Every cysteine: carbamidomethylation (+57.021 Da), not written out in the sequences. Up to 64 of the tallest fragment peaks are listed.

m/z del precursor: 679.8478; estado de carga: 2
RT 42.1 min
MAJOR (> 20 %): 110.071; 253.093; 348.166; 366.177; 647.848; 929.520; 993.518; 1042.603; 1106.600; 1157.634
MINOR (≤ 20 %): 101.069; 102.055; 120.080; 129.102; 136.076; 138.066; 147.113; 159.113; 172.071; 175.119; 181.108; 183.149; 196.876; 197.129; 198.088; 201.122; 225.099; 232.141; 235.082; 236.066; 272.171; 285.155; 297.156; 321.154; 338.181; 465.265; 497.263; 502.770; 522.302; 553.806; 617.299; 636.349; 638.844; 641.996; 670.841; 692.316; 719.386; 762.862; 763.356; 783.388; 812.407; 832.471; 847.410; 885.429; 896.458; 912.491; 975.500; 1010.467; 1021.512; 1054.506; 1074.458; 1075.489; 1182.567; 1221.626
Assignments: imm(H) at 110.071 | imm(Y) at 136.076 | y(1) at 175.119 | a(2) at 225.099 | b(2)-H2O at 235.082 | b(2) at 253.093 | y(2)-NH3 at 321.154 | y(2) at 338.181 | b(3)-H2O at 348.166 | b(3) at 366.177 | y(8)-CH4SO(2+) at 465.265 | y(8)(2+) at 497.263 | y(4) at 522.302 | y(9)(2+) at 553.806 | y(5) at 636.349 | precursor-CH4SO(2+) at 647.848 | precursor-H2O(2+) at 670.841 | y(6)-CH4SO at 719.386 | y(6) at 783.388 | y(7)-CH4SO at 832.471 | y(7) at 896.458 | y(8)-CH4SO at 929.520 | y(8) at 993.518 | b(9) at 1021.512 | y(9)-CH4SO at 1042.603 | y(9) at 1106.600 | y(10)-CH4SO at 1157.634 | y(10) at 1221.626
What it could be:
1. HDLPLM[Oxidation]NALYR (99%)
Elemental formula: C60H95N17O17S
Error: -0.2 ppm
Explained intensity: 86%
Bonds covered: 9 of 10
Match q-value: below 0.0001
Source protein: Indoleamine 2,3-dioxygenase (SMACR_08377, A0A8S8ZL20)
Protein positions: 102-112
Organism: Sordaria macrospora
Stretches of unproven order: A8-L9

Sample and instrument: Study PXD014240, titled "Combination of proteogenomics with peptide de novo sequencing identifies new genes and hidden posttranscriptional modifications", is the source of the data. Taxon: Sordaria macrospora. The peptides result from digestion with trypsin.